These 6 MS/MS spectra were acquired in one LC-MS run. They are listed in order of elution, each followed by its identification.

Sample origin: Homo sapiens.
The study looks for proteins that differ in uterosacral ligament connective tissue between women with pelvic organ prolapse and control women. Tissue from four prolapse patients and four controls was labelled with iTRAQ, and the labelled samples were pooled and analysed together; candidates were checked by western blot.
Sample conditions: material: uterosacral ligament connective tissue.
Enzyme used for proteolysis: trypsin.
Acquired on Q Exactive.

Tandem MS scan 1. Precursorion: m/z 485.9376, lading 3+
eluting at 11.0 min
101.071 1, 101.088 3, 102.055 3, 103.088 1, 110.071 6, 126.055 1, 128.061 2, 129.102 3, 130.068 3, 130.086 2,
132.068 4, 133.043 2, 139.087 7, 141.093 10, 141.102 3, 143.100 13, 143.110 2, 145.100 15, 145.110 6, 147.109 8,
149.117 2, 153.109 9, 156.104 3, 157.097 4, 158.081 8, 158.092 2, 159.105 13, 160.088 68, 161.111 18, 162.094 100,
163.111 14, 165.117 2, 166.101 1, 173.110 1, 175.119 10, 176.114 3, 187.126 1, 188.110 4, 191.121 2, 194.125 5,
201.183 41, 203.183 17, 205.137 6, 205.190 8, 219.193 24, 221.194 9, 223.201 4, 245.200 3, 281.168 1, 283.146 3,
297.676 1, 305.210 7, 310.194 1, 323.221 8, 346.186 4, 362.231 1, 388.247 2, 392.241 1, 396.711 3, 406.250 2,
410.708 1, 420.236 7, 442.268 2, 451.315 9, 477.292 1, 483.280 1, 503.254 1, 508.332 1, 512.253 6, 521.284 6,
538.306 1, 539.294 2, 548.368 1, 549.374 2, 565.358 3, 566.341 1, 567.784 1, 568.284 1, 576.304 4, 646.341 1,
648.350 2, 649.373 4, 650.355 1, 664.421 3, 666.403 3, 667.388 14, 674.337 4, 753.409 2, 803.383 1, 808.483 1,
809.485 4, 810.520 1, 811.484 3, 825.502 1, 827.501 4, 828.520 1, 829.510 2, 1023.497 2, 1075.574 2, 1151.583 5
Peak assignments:
mz,ion
451.315,y1 +K[iTRAQ8plex]
508.332,y2 +G
565.358,y3 +G
420.236,b1 +[iTRAQ8plex]-D
346.186,b3++ +RD
410.708,b4++ +E
503.254,b7++ +AGG
310.194,y4-NH3++
674.337,b3-NH3
803.383,b4-NH3
392.241,a1
102.055,immonium E
305.210,cleaved tag
Plausible peptides: {"[iTRAQ8plex]-DRDEAGGK[iTRAQ8plex]": "fairly high, 90%"}

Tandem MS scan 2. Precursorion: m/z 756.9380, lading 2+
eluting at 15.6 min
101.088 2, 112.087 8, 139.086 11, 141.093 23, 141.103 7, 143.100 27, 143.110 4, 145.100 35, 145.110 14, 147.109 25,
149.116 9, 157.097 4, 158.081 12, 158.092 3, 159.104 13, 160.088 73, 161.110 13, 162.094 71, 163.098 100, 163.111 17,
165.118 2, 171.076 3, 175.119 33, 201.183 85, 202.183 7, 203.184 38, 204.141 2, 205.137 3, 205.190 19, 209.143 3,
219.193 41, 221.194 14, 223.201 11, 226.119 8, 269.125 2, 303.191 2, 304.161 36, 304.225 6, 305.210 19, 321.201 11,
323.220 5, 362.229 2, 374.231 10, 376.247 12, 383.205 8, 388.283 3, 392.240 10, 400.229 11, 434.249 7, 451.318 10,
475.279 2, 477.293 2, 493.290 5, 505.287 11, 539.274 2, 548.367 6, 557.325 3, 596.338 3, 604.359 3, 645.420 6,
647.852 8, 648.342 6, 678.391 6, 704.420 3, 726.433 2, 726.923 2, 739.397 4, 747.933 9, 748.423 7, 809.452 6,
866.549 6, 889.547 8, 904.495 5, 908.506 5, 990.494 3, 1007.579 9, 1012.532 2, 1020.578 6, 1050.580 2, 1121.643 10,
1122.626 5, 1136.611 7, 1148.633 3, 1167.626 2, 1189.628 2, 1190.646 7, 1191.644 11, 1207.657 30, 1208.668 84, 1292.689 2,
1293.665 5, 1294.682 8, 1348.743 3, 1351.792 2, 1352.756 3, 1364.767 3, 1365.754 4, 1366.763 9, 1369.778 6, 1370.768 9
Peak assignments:
mz,ion
175.119,y1 +R
400.229,y3 +PQ
889.547,y5 +GK[iTRAQ8plex]
1020.578,y6 +M
1121.643,y7 +T
392.240,b1 +[iTRAQ8plex]-S
493.290,b2 +T
557.325,b5++ +MGK[iTRAQ8plex]
158.092,y1-NH3
383.205,y3-NH3
475.279,b2-H2O
596.338,a3
747.933,precursor-H2O++
748.423,precursor-NH3++
112.087,immonium R-NH3
305.210,cleaved tag
Plausible peptides: {"[iTRAQ8plex]-STMGK[iTRAQ8plex]PQR": "fairly high, 90%"}

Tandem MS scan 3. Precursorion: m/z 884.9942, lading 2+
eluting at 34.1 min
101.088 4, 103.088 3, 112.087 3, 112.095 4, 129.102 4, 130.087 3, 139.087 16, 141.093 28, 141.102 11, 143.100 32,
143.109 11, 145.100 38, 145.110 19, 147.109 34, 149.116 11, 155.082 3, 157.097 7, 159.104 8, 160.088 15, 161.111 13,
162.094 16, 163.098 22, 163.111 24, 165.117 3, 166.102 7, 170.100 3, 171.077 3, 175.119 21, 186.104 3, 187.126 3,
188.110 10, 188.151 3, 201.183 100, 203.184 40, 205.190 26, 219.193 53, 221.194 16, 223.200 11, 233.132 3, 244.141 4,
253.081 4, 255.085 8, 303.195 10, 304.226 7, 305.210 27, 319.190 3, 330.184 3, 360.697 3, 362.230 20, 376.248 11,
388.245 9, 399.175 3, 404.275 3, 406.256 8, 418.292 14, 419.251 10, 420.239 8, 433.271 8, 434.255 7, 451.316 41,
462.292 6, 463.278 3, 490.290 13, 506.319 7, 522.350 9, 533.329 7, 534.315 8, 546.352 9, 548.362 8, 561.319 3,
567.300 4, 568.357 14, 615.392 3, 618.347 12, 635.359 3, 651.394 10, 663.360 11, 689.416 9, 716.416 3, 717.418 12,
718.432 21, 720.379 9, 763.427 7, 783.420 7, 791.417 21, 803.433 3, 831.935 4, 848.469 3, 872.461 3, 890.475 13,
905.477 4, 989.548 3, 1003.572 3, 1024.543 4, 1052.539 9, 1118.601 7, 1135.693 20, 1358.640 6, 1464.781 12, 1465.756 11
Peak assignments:
mz,ion
451.316,y1 +K[iTRAQ8plex]
522.350,y2 +A
651.394,y3 +E
618.347,y9++
406.256,b1 +[iTRAQ8plex]-T
463.278,b2 +G
534.315,b3 +A
663.360,b4 +E
720.379,b5 +G
791.417,b6 +A
890.475,b7 +V
1003.572,b8 +L
1118.601,b9 +D
872.461,b7-H2O
506.319,a3
635.359,a4
305.210,cleaved tag
Plausible peptides: {"[iTRAQ8plex]-TGAEGAVLDEAK[iTRAQ8plex]": "fairly high, 90%"}

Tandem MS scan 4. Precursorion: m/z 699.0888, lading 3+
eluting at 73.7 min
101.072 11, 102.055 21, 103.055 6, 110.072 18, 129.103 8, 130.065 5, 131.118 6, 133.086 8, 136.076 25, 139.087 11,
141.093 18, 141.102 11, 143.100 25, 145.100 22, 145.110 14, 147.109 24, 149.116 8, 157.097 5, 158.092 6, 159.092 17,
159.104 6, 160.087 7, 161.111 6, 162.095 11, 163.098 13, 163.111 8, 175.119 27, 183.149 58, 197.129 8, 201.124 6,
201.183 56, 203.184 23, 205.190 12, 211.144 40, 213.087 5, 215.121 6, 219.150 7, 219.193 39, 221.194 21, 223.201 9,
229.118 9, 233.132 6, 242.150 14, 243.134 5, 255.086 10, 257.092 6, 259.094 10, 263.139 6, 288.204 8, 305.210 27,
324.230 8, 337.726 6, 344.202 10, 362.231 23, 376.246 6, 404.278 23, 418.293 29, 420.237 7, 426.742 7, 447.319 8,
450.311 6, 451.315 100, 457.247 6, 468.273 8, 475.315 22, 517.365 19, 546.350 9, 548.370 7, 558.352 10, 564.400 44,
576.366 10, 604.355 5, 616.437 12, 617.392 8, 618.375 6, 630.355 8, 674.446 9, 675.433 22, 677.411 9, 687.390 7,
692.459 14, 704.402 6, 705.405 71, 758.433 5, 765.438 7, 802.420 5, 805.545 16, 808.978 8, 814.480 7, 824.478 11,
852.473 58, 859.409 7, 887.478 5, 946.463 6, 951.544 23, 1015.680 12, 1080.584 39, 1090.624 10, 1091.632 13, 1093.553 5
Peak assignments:
mz,ion
451.315,y1 +K[iTRAQ8plex]
564.400,y2 +I
692.459,y3 +Q
805.545,y4 +I
1015.680,y6 +PI
362.231,b1 +[iTRAQ8plex]-G
475.315,b2 +L
576.366,b3 +T
705.405,b4 +E
852.473,b5 +F
951.544,b6 +V
1080.584,b7 +E
674.446,y3-H2O
675.433,y3-NH3
558.352,b3-H2O
687.390,b4-H2O
447.319,a2
548.370,a3
677.411,a4
824.478,a5
324.230,PII internal
101.072,immonium Q
102.055,immonium E
305.210,cleaved tag
Plausible peptides: {"[iTRAQ8plex]-GLTEFVEPIIQIK[iTRAQ8plex]": "high, 99%"}

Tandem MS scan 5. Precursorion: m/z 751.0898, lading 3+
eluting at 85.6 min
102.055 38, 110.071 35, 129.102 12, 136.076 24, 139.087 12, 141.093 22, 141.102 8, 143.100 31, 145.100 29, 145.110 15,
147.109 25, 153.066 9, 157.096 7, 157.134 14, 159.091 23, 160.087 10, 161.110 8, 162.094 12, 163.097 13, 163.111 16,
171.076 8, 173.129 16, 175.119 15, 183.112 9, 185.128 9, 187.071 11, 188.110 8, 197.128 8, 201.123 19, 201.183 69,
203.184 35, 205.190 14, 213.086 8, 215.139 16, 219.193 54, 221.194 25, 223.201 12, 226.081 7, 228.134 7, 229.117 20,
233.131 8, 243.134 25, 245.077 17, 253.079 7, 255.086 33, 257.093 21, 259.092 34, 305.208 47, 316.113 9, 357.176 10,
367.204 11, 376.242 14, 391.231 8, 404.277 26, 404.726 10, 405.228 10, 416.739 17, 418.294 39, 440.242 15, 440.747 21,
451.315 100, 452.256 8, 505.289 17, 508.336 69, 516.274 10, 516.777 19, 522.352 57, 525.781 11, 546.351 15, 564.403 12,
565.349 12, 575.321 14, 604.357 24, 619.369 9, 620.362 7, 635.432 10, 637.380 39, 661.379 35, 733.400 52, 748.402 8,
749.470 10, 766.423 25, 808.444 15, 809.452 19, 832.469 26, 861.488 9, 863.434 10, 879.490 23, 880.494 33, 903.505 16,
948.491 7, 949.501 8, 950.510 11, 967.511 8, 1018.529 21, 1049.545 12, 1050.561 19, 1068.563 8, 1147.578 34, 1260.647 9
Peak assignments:
mz,ion
451.315,y1 +K[iTRAQ8plex]
522.352,y2 +A
635.432,y3 +L
749.470,y4 +N
376.242,b1 +[iTRAQ8plex]-A
505.289,b2 +E
604.357,b3 +V
733.400,b4 +E
832.469,b5 +V
903.505,b6 +A
1018.529,b7 +D
1147.578,b8 +E
1260.647,b9 +L
861.488,y5-NH3
316.113,ADE internal
357.176,LEN internal
102.055,immonium E
305.208,cleaved tag
Plausible peptides: {"[iTRAQ8plex]-AEVEVADELLENLAK[iTRAQ8plex]": "high, 99%"}

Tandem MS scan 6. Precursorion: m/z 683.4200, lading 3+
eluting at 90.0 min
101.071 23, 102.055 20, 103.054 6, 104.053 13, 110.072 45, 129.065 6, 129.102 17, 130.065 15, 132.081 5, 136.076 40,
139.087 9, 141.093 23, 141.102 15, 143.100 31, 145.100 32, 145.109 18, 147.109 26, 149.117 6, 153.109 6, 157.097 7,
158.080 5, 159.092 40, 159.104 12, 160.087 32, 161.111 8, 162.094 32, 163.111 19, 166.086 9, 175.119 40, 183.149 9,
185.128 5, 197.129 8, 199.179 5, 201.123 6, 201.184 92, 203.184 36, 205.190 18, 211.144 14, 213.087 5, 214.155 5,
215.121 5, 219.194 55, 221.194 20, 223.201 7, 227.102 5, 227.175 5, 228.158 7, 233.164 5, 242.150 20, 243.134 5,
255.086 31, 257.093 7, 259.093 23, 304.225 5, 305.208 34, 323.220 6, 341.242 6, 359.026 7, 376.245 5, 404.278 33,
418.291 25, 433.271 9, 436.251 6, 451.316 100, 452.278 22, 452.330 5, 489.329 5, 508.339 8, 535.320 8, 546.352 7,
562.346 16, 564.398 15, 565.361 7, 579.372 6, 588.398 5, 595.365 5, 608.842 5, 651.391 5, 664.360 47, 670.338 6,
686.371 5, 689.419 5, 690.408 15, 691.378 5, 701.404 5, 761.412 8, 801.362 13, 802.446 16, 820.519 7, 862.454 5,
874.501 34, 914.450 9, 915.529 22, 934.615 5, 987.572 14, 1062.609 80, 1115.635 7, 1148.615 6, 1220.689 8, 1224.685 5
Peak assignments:
mz,ion
451.316,y1 +K[iTRAQ8plex]
579.372,y2 +Q
820.519,y4 +LQ
404.278,b1 +[iTRAQ8plex]-V
535.320,b2 +M
664.360,b3 +E
761.412,b4 +P
874.501,b5 +I
987.572,b6 +L
1115.635,b7 +Q
562.346,y2-NH3
689.419,y3-H2O
690.408,y3-NH3
101.071,immonium Q
102.055,immonium E
104.053,immonium M
305.208,cleaved tag
Plausible peptides: {"[iTRAQ8plex]-VMEPILQILQQK[iTRAQ8plex]": "high, 99%"}